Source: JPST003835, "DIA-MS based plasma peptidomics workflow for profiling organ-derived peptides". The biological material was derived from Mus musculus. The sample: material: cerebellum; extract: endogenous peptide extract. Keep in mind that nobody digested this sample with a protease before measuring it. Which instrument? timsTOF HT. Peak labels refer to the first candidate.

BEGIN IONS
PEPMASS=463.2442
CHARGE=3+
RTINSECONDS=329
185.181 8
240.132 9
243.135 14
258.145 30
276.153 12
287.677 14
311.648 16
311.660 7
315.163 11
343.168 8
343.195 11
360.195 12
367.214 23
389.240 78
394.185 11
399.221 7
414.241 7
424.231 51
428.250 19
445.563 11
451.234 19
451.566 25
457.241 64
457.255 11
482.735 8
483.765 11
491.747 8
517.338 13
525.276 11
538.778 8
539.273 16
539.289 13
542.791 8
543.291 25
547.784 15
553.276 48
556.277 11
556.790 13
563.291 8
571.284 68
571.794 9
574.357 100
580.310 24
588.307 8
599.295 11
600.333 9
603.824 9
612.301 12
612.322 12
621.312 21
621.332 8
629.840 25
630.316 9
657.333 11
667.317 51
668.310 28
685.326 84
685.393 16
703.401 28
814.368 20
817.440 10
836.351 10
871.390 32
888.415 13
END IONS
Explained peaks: 276.153 -> y2 +EK | 389.240 -> y3 +L | 517.338 -> y4 +K | 574.357 -> y5 +G | 287.677 -> y5(2+) | 703.401 -> y6 +E | 817.440 -> y7 +N | 580.310 -> y10(2+) +RGE | 629.840 -> y11(2+) +V | 571.284 -> b5 | 685.326 -> b6 +N | 343.168 -> b6(2+) | 814.368 -> b7 +E | 871.390 -> b8 +G | 556.790 -> b10(2+) +KL | 621.312 -> b11(2+) +E | 258.145 -> y2-18 | 685.393 -> y6-18 | 343.195 -> y6-18(2+) | 571.794 -> y10-17(2+) | 621.332 -> y11-17(2+) | 367.214 -> b3-18 | 424.231 -> b4-18 | 553.276 -> b5-18 | 667.317 -> b6-18 | 668.310 -> b6-17 | 547.784 -> b10-18(2+) | 612.301 -> b11-18(2+) | 543.291 -> a5 | 657.333 -> a6 | 457.241 -> p-18(3+) | 243.135 -> internal-LE | 428.250 -> internal-EGKL
Proposed sequence: EVRGENEGKLEK
Match confidence: confident
Modifications: none
Molecular formula: C57H98N18O22
Calculated mass: 1386.7103 Da
Explained intensity: 75%
Bonds covered: 9 of 11
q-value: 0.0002
Measured neutral mass: 1386.711 Da
Stretches of unproven order: R3-E5